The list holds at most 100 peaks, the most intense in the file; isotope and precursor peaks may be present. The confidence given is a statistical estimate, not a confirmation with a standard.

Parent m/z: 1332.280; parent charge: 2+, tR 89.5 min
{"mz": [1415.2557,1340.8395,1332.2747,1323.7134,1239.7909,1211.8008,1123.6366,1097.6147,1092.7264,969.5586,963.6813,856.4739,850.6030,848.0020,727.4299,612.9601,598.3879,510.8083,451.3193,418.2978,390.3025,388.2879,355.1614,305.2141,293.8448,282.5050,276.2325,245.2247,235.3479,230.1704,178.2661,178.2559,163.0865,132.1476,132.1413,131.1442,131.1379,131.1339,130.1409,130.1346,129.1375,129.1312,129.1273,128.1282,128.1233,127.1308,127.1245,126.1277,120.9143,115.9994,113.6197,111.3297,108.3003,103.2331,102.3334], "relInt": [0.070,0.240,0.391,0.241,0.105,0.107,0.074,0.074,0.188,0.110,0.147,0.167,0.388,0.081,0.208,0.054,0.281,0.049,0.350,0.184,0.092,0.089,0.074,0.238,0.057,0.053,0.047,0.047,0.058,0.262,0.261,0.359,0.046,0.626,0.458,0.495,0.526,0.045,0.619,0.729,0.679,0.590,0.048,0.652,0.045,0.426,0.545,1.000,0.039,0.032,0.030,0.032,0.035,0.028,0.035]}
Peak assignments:
126.1277: tag reporter
130.1346: tag reporter
129.1375: tag reporter
128.1282: tag reporter
132.1476: tag reporter
130.1409: tag reporter
129.1312: tag reporter
127.1245: tag reporter
131.1379: tag reporter
131.1442: tag reporter
132.1413: tag reporter
127.1308: tag reporter
1332.2747: precursor(2+)
850.6030: b2
451.3193: y1
598.3879: y2
1323.7134: y8
1340.8395: b6
305.2141: intact tag
727.4299: y3
1092.7264: b4
418.2978: b1
856.4739: y4
963.6813: b3
969.5586: y5
1211.8008: a5
1239.7909: b5
390.3025: a1
848.0020: b9(2+)
1123.6366: y13(2+)
355.1614: internal-PEQ
1097.6147: y6
129.1273: tag reporter
128.1233: tag reporter
131.1339: tag reporter
Best match: [TMTpro]-IK[TMTpro]IEFTPEQIEEFK[TMTpro] [0.99]
Mods: a TMTpro tag on the N-terminus, a TMTpro tag on K2 and a TMTpro tag on K14 | Calculated mass: 2662.5403 Da | Explained intensity: 87% | Bond coverage: 12 of 13 | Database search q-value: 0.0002 | Taxon: Mus musculus | Measured neutral mass: 2662.545 Da

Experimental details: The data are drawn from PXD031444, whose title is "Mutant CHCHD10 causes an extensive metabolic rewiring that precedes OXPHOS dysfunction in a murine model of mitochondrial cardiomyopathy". Organism of origin: Mus musculus. The sample: material: heart. Proteins were proteolysed with trypsin. How were the spectra acquired? On Orbitrap Fusion Lumos, using HCD.